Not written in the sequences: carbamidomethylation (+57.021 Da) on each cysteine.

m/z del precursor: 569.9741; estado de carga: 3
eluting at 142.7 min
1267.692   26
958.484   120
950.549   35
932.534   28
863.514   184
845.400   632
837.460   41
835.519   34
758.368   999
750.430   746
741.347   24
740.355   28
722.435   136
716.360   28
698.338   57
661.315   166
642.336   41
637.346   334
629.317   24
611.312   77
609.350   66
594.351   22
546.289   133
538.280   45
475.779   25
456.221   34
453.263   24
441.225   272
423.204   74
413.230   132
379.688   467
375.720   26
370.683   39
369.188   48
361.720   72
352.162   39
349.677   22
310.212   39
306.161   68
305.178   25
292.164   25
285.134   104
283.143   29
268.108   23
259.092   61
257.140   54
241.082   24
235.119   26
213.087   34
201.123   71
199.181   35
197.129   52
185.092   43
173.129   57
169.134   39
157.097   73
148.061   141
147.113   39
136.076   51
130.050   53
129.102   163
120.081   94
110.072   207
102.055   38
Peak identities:
- y1, 148.061
- y4, 546.289
- y5, 661.315
- y6, 758.368
- y6^2, 379.688
- y7, 845.400
- y7^2, 423.204
- y8, 958.484
- y11, 1267.692
- b2, 157.097
- b4, 441.225
- b5, 538.280
- b6, 637.346
- b7, 750.430
- b7^2, 375.720
- b8, 863.514
- b9, 950.549
- b9^2, 475.779
- y1-H2O, 130.050
- y2-H2O, 259.092
- y6-H2O, 740.355
- y6-NH3, 741.347
- y6-H2O^2, 370.683
- b9-H2O, 932.534
- a2, 129.102
- a4, 413.230
- a6, 609.350
- a7, 722.435
- a8, 835.519
- PV-CO internal, 169.134
- IS-CO internal, 173.129
- SP internal, 185.092
- PV internal, 197.129
- IS internal, 201.123
- PD internal, 213.087
- HP internal, 235.119
- FH-CO internal, 257.140
- FH internal, 285.134
- PVI internal, 310.212
- PDR internal, 369.188
- SPDR internal, 456.221
- PDRIE internal, 611.312
- immonium E, 102.055
- immonium H, 110.072
- immonium F, 120.081
Interpretation: GVFHPVIISPDRIEE
Conf.: firm, 99%
Other contenders: none found
Mods: none
Elemental formula: C78H122N20O23
Calculated monoisotopic mass: 1706.8992 Da
Precursor mass error: +0.8 ppm
Source protein: Aldehyde oxidase (AOX1, Q06278)
Protein's organism: Homo sapiens
Precursor neutral mass: 1706.900 Da
Residues the ladder does not order: G1-V2, F3-H4, R12-E14

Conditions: In terms of species, the sample is from Homo sapiens. Sample details: method: Q Exactive, LC-MS/MS. Fragmentation was carried out by HCD.